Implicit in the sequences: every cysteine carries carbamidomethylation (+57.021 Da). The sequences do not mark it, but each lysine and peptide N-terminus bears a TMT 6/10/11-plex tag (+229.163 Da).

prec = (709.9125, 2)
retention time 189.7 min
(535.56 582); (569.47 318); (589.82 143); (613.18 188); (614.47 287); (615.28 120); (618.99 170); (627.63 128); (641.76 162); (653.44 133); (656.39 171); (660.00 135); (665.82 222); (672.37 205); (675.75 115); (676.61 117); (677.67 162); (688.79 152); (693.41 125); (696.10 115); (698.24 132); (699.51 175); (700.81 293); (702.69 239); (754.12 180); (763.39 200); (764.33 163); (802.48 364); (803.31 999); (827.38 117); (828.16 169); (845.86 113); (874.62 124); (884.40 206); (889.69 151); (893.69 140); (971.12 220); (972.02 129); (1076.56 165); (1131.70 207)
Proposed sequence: LALEFAQELR, 98%
Mods: only the fixed ones; Chemical formula: C62[13C]4H108N15[15N]O18; Theoretical neutral mass: 1417.8132 Da; Precursor mass error: -1.9 ppm; Intensity explained: 25%; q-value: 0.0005; Protein match: Urocanate hydratase (Uroc1, D3ZIC2); Protein positions: 60-69; Taxon: Rattus norvegicus
Interpreted peaks: y6 763.39 | y9 1076.56 | b4 656.39 | b5 803.31 | b8 1131.70 | p-H2O++ 700.81

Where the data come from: The biological material was derived from Rattus norvegicus. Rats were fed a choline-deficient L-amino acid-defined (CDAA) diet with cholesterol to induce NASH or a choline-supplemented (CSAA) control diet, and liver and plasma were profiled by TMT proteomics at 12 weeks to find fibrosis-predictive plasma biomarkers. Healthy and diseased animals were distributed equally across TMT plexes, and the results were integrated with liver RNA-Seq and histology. The sample: strain: Han Wistar (RjHan:WI); time: 12 weeks on diet; diet: CDAA and CSAA animals mixed in one TMT plex. Protease: trypsin. The instrument in this experiment was Orbitrap Fusion Lumos; ions were fragmented by CID. The fragment scans are low resolution (about ±0.5 m/z).